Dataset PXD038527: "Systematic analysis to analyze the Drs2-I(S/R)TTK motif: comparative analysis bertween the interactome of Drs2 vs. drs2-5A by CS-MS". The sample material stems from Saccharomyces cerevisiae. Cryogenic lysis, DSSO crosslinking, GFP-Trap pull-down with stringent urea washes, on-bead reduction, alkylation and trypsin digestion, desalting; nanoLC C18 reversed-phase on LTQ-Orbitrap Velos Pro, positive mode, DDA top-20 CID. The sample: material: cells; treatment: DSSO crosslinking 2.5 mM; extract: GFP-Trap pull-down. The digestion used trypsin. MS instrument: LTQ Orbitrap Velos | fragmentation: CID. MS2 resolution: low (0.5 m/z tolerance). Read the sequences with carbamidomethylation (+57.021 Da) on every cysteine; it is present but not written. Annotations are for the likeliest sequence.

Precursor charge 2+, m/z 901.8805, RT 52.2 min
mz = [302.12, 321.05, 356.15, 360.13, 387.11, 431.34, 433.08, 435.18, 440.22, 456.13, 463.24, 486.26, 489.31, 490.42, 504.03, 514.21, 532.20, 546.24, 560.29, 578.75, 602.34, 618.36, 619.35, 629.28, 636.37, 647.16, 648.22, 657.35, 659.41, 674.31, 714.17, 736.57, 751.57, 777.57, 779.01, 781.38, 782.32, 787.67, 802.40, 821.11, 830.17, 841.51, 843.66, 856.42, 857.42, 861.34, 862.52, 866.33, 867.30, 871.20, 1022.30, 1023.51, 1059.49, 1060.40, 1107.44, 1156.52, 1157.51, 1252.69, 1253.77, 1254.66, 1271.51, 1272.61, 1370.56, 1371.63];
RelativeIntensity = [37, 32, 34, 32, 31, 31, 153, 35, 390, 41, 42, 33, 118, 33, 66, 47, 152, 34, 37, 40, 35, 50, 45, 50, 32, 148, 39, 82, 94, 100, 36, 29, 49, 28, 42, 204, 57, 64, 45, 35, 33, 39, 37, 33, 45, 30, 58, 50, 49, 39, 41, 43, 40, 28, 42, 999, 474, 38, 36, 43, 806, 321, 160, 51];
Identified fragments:
y4	489.31
y5 +E	618.36
y6 +Y	781.38
y8 +YD	1059.49
y9 +P	1156.52
y9²⁺	578.75
y10 +D	1271.51
y10²⁺	636.37
y11 +V	1370.56
b3 +N[Deamidated]GE	302.12
b4 +M	433.08
b5 +V	532.20
b6 +D	647.16
b9 +PYD	1022.30
b5-H2O	514.21
b6-H2O	629.28
y4 iso1	490.42
b6 iso1	648.22
y6 iso1	782.32
y8 iso1	1060.40
y9 iso1	1157.51
y10 iso1	1272.61
y11 iso1	1371.63
Top hit: N[Deamidated]GEMVDPYDYENSLR, 95%
Modified residues: deamidation on N1; Elemental formula: C76H111N19O30S; Monoisotopic mass: 1801.7465 Da; From protein: Chitin synthase 1 (CHS1, P08004); Protein's organism: Saccharomyces cerevisiae; Measured neutral mass: 1801.746 Da; Order not fixed by the main ion series: N1-E3, Y8-D9, N12-R15